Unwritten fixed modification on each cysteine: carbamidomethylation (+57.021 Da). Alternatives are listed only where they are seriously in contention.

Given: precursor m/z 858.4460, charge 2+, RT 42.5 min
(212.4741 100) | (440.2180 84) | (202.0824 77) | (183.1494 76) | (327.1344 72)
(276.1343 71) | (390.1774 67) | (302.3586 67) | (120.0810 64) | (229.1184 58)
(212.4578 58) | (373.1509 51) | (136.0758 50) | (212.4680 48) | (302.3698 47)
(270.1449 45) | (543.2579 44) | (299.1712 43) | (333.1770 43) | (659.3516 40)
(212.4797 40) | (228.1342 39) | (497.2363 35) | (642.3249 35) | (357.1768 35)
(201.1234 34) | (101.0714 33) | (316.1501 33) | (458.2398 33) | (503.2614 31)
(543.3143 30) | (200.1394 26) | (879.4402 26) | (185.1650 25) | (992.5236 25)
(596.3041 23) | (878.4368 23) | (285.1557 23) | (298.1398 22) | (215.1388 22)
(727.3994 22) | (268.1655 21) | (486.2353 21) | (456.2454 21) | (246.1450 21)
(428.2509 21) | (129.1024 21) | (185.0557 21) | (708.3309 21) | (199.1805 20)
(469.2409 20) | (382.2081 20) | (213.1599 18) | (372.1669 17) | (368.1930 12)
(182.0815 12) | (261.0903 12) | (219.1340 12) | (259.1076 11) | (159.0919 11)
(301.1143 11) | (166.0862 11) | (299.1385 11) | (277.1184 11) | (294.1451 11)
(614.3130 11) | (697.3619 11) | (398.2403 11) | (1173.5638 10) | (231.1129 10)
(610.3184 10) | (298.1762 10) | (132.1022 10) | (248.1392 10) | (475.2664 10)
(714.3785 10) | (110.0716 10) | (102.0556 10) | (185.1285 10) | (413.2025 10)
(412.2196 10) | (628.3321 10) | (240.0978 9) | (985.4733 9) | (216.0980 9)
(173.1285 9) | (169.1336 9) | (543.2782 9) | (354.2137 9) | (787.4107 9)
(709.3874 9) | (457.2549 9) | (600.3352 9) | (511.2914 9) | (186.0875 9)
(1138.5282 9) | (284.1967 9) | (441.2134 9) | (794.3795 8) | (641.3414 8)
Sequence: QFNIGVQNTGGGPISNL
Match probability: 0.90
Mass error: +7.9 ppm | Explained intensity: 35% | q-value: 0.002 | Protein match: Tol-Pal system protein TolB (tolB, Q5ZV69) | Location: 343-359 | Species: Legionella pneumophila | Order not fixed by the main ion series: Q1-F2, G5-V6, N8-T9, P13-I14
Peak assignments: 101.07 a1, 120.08 imm. F, 132.10 y1, 216.10 internal TGG, 228.13 y2-18, 229.12 y2-17, 246.15 y2, 248.14 a2, 259.11 b2-17, 268.17 internal GPI, 276.13 b2, 285.16 internal NIG, 298.18 internal PIS, 316.15 y3-17, 333.18 y3, 372.17 b3-18, 373.15 b3-17, 390.18 b3, 398.24 internal IGVQ, 412.22 internal PISN, 428.25 y4-18, 475.27 a4, 486.24 b4-17, 503.26 b4, 543.26 b5-17, 543.31 y5, 600.34 y6, 641.34 b6-18, 642.32 b6-17, 659.35 b6, 714.38 y8, 787.41 b7, 985.47 b9-17, 1173.56 b12

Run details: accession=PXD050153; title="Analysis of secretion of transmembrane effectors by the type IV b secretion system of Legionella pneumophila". The sample derives from Legionella pneumophila. The protease here was trypsin. How were the spectra acquired? On Q Exactive, using HCD.